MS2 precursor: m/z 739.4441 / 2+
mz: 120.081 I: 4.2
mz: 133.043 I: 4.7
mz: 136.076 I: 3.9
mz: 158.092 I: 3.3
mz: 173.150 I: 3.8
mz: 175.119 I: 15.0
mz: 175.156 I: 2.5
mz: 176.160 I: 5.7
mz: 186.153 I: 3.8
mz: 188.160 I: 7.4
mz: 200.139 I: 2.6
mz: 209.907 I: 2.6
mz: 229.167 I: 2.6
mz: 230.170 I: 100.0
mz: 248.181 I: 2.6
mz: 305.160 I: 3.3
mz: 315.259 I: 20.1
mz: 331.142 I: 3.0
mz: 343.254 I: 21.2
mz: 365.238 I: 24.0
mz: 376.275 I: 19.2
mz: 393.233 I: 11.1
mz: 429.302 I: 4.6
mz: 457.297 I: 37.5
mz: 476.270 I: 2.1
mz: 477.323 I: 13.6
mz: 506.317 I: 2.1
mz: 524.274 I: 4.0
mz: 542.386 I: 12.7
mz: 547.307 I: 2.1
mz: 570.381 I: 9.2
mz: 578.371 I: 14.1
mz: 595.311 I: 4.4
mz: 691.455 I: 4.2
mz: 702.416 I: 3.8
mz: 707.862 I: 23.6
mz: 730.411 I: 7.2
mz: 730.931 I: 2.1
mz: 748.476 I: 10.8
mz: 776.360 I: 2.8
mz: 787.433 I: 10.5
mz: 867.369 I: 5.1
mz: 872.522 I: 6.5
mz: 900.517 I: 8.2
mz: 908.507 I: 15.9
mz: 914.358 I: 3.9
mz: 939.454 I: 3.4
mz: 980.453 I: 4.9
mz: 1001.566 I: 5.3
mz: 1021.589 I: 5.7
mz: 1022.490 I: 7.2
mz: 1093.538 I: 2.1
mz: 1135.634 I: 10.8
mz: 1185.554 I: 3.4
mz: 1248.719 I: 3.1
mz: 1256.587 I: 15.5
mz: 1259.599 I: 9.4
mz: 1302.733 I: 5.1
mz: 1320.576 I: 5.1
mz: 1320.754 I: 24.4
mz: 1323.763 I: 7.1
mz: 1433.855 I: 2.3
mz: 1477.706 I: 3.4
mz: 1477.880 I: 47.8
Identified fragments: [(376.275, "y1 +K(+229.16)"), (477.323, "y2 +T"), (578.371, "y3 +T"), (691.455, "y4 +L"), (748.476, "y5 +G"), (908.507, "y6 +C(+57.02)"), (1021.589, "y7 +I"), (1135.634, "y8 +N"), (343.254, "b1 +(+229.16)-I"), (457.297, "b2 +N"), (570.381, "b3 +I"), (730.411, "b4 +C(+57.02)"), (787.433, "b5 +G"), (900.517, "b6 +L"), (1001.566, "b7 +T"), (315.259, "a1"), (429.302, "a2"), (542.386, "a3"), (702.416, "a4"), (872.522, "a6"), (730.931, "parent-NH3^2"), (1477.880, "parent"), (331.142, "internal IC(+57.02)G"), (133.043, "imm. C(cam)"), (230.170, "cleaved tag")]
Call: (+229.16)-INIC(+57.02)GLTTK(+229.16) (0.99)
Modifications: a TMT 6/10/11-plex tag on the N-terminus, carbamidomethylation on C4 and a TMT 6/10/11-plex tag on K9 | Formula: C59[13C]8H118N14[15N]2O18S | Calculated mass: 1476.8740 Da | Intensity explained: 62% | Precursor neutral mass: 1476.874 Da | Residues whose order the peaks leave open: none

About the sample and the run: The study compares the proteome response to acute heat shock in three amphipod species, two cold-adapted endemics and one widespread Holarctic species. Animals acclimated at 6 °C were exposed to 24.6 °C or kept at 6 °C for 24 h, with additional pre-exposure controls and a pooled reference, multiplexed by TMT 10-plex labelling. Protease: trypsin. The measurements were made on Q Exactive. Processing: isotope clusters collapsed and converted to charge 1; other peaks left as measured.